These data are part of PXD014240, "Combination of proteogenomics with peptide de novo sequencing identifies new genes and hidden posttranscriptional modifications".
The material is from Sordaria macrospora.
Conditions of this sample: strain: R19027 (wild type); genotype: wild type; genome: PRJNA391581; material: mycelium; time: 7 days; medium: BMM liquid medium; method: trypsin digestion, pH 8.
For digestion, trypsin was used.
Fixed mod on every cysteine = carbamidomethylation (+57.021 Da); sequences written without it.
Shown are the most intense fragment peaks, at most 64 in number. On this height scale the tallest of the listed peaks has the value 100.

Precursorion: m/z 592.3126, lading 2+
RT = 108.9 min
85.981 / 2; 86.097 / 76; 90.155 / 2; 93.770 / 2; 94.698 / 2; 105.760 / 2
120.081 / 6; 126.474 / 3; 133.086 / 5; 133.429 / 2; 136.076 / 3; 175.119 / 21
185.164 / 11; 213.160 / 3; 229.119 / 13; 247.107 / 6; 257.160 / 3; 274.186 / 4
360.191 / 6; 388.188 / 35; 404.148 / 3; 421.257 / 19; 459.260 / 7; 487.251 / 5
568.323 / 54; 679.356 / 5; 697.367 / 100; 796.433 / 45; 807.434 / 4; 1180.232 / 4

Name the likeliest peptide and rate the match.
(pyro)-QYLVEFFVR [very high]

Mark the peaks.
- 86.097: immonium L/I
- 120.081: immonium F
- 136.076: immonium Y
- 175.119: y(1)
- 185.164: int. LV-CO
- 213.160: int. LV
- 229.119: int. VE
- 247.107: a(2)
- 257.160: y(2)-NH3
- 274.186: y(2)
- 360.191: a(3)
- 388.188: b(3)
- 421.257: y(3)
- 459.260: a(4)
- 487.251: b(4)
- 568.323: y(4)
- 679.356: y(5)-H2O
- 697.367: y(5)
- 796.433: y(6)

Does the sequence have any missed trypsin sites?
None.

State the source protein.
Importin N-terminal domain-containing protein (SMACR_04697, A0A8S8ZN91), residues 994 to 1002.

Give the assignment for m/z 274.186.
The peak at m/z 274.186 belongs to y(2), i.e. the last 2 residues (VR), charge 1+.

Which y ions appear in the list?
y1, y2, y3, y4, y5 and y6.